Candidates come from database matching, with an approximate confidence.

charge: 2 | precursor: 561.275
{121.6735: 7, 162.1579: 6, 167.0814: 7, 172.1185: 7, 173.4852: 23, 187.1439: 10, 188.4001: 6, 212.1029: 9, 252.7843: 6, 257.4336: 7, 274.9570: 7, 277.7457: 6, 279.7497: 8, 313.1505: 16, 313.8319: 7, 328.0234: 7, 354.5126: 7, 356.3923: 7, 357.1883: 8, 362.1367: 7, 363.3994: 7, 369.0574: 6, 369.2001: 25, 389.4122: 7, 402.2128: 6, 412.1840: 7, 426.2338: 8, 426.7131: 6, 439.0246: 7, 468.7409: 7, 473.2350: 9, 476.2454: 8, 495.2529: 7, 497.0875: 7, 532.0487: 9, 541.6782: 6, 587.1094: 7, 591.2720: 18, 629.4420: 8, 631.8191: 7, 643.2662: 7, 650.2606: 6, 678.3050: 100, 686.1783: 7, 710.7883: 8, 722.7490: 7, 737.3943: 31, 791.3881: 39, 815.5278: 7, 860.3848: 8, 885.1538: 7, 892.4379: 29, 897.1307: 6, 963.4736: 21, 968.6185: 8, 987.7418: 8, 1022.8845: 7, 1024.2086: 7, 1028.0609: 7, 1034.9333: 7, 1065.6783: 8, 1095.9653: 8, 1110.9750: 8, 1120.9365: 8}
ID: GTATLSDEATR, very high
Mods: none
Formula: C44H76N14O20
Explained intensity: 37%
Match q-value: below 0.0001
Peak labels: y6+ at 678.3050, y7+ at 791.3881, y8+ at 892.4379, y9+ at 963.4736, y5+ at 591.2720, b4-H2O+ at 313.1505, y9-H2O++ at 473.2350, b3-H2O+ at 212.1029, y4+ at 476.2454, b5-H2O+ at 426.2338

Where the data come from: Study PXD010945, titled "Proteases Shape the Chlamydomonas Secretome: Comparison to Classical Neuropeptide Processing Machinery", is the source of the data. This sample is of Chlamydomonas reinhardtii origin. Enzymatic digestion was performed using trypsin. Note that the instrument was Orbitrap Fusion.